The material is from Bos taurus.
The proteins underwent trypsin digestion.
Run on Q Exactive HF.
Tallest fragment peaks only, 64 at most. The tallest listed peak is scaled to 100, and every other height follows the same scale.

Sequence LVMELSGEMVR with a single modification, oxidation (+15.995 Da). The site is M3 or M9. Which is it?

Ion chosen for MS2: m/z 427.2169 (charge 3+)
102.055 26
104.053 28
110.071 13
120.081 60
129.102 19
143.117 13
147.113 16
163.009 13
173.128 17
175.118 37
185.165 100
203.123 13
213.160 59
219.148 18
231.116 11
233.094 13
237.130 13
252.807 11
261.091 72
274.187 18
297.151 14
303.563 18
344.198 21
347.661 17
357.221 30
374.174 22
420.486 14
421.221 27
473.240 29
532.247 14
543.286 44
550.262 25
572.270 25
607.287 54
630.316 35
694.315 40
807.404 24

Site assignment: M9 (LVMELSGEM[Oxidation]VR). There is a fit between b4 at 473.240, y5 at 607.287 and y6 at 694.315 and M9, and none between b4 at 473.240, y5 at 607.287 and y6 at 694.315 and M3.

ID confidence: secure, 99%
Ions assigned: [(102.055, "imm(E)"), (104.053, "imm(M)"), (175.118, "y1"), (185.165, "a2"), (213.160, "b2"), (231.116, "VM internal"), (233.094, "ME-CO internal"), (261.091, "ME internal"), (274.187, "y2"), (344.198, "b3"), (347.661, "y6²⁺"), (357.221, "y3-CH4SO"), (374.174, "MEL internal"), (421.221, "y3"), (473.240, "b4"), (532.247, "y4-H2O"), (543.286, "y5-CH4SO"), (550.262, "y4"), (607.287, "y5"), (630.316, "y6-CH4SO"), (694.315, "y6"), (807.404, "y7")]